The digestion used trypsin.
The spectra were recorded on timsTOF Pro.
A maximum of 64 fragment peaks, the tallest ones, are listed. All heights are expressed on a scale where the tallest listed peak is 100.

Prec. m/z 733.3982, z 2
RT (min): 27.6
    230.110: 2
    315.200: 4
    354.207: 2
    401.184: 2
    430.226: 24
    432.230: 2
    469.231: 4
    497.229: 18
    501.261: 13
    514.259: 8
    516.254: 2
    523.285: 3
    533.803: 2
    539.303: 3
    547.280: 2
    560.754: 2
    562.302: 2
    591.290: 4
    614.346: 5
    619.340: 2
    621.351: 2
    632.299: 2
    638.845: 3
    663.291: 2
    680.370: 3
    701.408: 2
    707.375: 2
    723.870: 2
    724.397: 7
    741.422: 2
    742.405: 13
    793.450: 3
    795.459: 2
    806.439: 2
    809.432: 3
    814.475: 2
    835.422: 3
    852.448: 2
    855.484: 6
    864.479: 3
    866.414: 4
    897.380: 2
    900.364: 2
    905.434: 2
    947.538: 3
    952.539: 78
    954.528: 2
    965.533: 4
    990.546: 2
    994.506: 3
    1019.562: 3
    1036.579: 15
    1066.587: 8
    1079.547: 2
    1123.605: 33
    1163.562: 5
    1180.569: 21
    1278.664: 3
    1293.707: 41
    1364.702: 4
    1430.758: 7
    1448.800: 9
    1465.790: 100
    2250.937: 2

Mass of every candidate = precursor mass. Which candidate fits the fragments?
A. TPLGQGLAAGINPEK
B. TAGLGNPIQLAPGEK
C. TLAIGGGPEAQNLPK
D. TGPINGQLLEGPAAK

Option: B; peptide: TAGLGNPIQLAPGEK. Per candidate, the matched b and y ions number 0 for A, 17 for B, 0 for C and 0 for D.

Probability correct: 99%
Explained peaks:
b3	230.110
y4	430.226
b6-NH3	497.229
y5	501.261
b6	514.259
y10²⁺	533.803
y11²⁺	562.302
y6	614.346
y13-NH3²⁺	638.845
b8-NH3	707.375
b8	724.397
y7	742.405
b9-NH3	835.422
b9	852.448
y8	855.484
b10-H2O	947.538
y9	952.539
b10	965.533
b11-NH3	1019.562
b11	1036.579
y10	1066.587
y11	1123.605
y13	1293.707
precursor	1465.790